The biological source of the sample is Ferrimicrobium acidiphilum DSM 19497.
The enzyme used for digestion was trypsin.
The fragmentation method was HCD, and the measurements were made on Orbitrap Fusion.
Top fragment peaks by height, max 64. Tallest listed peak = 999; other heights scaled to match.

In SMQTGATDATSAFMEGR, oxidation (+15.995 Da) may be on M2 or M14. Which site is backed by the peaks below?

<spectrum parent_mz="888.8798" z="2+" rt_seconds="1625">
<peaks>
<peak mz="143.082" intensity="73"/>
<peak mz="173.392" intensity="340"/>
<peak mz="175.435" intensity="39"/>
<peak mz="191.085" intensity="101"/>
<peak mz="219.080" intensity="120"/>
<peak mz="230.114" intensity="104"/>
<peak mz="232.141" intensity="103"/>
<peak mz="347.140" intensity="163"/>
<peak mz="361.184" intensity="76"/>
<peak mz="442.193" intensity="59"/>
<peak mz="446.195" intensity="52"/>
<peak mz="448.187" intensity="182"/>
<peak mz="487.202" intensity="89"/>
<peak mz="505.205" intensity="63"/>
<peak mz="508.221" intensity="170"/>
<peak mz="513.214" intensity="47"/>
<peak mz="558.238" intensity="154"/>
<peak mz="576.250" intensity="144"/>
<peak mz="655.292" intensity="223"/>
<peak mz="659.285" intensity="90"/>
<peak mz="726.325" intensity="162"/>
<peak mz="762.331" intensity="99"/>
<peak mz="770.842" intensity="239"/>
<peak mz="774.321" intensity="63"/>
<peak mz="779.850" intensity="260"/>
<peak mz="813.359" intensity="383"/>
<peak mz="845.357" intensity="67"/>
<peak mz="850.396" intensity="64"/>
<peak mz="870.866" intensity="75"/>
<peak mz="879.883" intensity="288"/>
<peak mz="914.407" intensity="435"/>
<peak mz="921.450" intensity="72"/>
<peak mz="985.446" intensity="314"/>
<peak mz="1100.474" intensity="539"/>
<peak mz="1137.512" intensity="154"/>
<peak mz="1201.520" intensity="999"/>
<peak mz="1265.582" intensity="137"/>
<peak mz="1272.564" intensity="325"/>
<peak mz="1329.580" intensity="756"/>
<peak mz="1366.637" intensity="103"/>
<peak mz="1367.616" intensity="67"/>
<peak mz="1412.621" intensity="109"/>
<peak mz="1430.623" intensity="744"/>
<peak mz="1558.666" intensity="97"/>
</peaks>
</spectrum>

Take y11 at 1201.520, y13 at 1329.580 and y14 at 1430.623: this evidence fits M14 and not M2. Answer: M14 (SMQTGATDATSAFM[+15.9949]EGR).

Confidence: 0.99
Fragment ions: 191.085 = a2, 219.080 = b2, 230.114 = QT internal, 232.141 = y2, 347.140 = b3, 361.184 = y3, 448.187 = b4, 487.202 = b5-H2O, 505.205 = b5, 508.221 = y4, 558.238 = b6-H2O, 576.250 = b6, 655.292 = y5, 659.285 = b7-H2O, 726.325 = y6, 770.842 = y15-H2O++, 774.321 = b8-H2O, 779.850 = y15++, 813.359 = y7, 845.357 = y16++, 879.883 = precursor-H2O++, 914.407 = y8, 921.450 = y9-CH4SO, 985.446 = y9, 1100.474 = y10, 1201.520 = y11, 1265.582 = y13-CH4SO, 1272.564 = y12, 1329.580 = y13, 1366.637 = y14-CH4SO, 1412.621 = y14-H2O, 1430.623 = y14, 1558.666 = y15